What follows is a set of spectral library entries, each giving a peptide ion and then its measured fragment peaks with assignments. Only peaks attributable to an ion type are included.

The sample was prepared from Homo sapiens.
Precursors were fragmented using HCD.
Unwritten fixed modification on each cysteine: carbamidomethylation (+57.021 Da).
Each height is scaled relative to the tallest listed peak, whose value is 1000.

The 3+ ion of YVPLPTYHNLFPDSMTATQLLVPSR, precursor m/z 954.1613
211.144 ... 128 = internal PL
213.086 ... 47 = internal PD
235.143 ... 478 = a2
263.138 ... 155 = b2
300.118 ... 90 = internal PDS
342.176 ... 55 = b3-H2O
359.202 ... 1000 = y3
458.271 ... 479 = y4
499.231 ... 44 = internal PTYH
571.355 ... 314 = y5
684.437 ... 313 = y6
726.357 ... 104 = internal PTYHNL
812.498 ... 171 = y7
823.406 ... 71 = y15-NH3++
913.543 ... 272 = y8
936.489 ... 134 = y17-H2O++
984.581 ... 179 = y9
1085.628 ... 222 = y10
1186.089 ... 64 = y21-NH3++
1194.599 ... 163 = y21++
1216.673 ... 47 = y11
1291.155 ... 42 = b23-H2O++
1303.709 ... 94 = y12
1345.688 ... 166 = b11
1515.775 ... 329 = y14
1889.974 ... 46 = y17
Confidence in the match: 0.99

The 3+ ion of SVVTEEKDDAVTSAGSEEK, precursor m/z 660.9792
159.076 ... 86 = internal SA
159.112 ... 842 = a2
187.107 ... 539 = b2
201.123 ... 88 = internal VT
258.144 ... 131 = y2-H2O
276.155 ... 114 = y2
286.175 ... 115 = b3
387.184 ... 65 = y3-H2O
492.229 ... 88 = y4
549.250 ... 513 = y5
620.286 ... 420 = y6
707.318 ... 589 = y7
790.348 ... 89 = y8-H2O
808.366 ... 1000 = y8
839.371 ... 65 = y16-H2O++
848.381 ... 184 = y16++
897.914 ... 395 = y17++
907.432 ... 145 = y9
1003.452 ... 110 = b9
1074.491 ... 477 = b10
1173.564 ... 83 = b11
1208.519 ... 109 = y12
Confidence in the match: 0.99

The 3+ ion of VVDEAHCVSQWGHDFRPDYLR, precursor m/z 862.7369
199.143 ... 136 = b2
314.169 ... 258 = b3
451.265 ... 661 = y3
483.761 ... 919 = y7++
496.233 ... 134 = b5-H2O
514.251 ... 144 = b5
651.309 ... 374 = b6
663.340 ... 293 = y5
758.348 ... 349 = y18+++
796.688 ... 570 = y19+++
811.338 ... 153 = b7
829.708 ... 341 = y20+++
830.382 ... 398 = y13-NH3++
838.896 ... 326 = y13++
839.396 ... 579 = y13++ isotope
857.065 ... 492 = prec-NH3+++
888.429 ... 482 = y14++
966.508 ... 319 = y7
968.447 ... 1000 = y15++
1036.974 ... 648 = y16++
1072.493 ... 261 = y17++
1072.993 ... 417 = y17++ isotope
1194.520 ... 541 = y19++
Confidence in the match: 0.99